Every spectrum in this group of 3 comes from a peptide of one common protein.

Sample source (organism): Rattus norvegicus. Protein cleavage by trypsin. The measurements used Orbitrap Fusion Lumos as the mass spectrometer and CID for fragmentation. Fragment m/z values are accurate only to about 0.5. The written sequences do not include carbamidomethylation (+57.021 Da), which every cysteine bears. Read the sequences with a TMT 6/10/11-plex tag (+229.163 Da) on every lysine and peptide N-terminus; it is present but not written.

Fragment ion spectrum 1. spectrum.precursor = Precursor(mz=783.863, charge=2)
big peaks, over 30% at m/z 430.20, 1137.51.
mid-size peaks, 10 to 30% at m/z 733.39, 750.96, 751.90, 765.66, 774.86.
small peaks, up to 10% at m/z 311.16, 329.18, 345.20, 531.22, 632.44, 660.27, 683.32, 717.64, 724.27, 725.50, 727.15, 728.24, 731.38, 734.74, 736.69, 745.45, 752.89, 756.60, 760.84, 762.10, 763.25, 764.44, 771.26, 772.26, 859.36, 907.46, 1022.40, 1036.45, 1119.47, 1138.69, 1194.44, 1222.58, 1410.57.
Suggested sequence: DGEEAGAYDGPRT
Confidence: secure, 99%
Ions assigned:
430.20 → y4
907.46 → y9
1036.45 → y10
1222.58 → y12
345.20 → b1
531.22 → b3
660.27 → b4
731.38 → b5
859.36 → b7
1022.40 → b8
1137.51 → b9
1194.44 → b10
1119.47 → b9-H2O
632.44 → a4
774.86 → precursor-H2O++
1138.69 → b9 13C

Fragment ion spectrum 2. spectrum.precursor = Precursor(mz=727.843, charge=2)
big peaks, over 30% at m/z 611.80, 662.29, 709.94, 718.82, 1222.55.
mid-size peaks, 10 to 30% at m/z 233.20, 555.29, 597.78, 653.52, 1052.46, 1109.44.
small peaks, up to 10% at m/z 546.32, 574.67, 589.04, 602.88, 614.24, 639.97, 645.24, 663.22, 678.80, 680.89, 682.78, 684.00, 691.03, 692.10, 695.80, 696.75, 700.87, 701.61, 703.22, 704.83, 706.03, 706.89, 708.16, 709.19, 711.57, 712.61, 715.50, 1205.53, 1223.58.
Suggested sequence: EYDDNGEGITI
Confidence: secure, 99%
Ions assigned:
233.20 → y2
703.22 → y7
1052.46 → b7
1109.44 → b8
1222.55 → b9
1205.53 → b9-NH3
718.82 → precursor-H2O++
1223.58 → b9 13C

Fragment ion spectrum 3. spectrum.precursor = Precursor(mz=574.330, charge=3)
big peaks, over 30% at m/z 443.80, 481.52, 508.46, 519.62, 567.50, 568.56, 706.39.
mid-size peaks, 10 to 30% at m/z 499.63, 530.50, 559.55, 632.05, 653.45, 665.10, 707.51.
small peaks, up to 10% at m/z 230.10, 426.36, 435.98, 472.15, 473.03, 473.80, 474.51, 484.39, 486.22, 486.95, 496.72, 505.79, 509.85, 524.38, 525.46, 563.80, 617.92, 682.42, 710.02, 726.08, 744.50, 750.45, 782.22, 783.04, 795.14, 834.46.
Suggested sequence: TFLDAGHKLNF
Confidence: probable, 95%
Ions assigned:
750.45 → y4
473.03 → y6++
508.46 → y7++
706.39 → b4
834.46 → b6
486.22 → b7++
665.10 → b8++
443.80 → b8+++
481.52 → b9+++
519.62 → b10+++
707.51 → b4 13C

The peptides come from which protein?
Protein disulfide-isomerase A3 (Pdia3, P11598).

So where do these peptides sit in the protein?
DGEEAGAYDGPRT (108-120), EYDDNGEGITI (195-205), TFLDAGHKLNF (289-299).

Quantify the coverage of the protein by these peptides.
Of the 505 residues in the protein, the peptides cover 35, or 7%.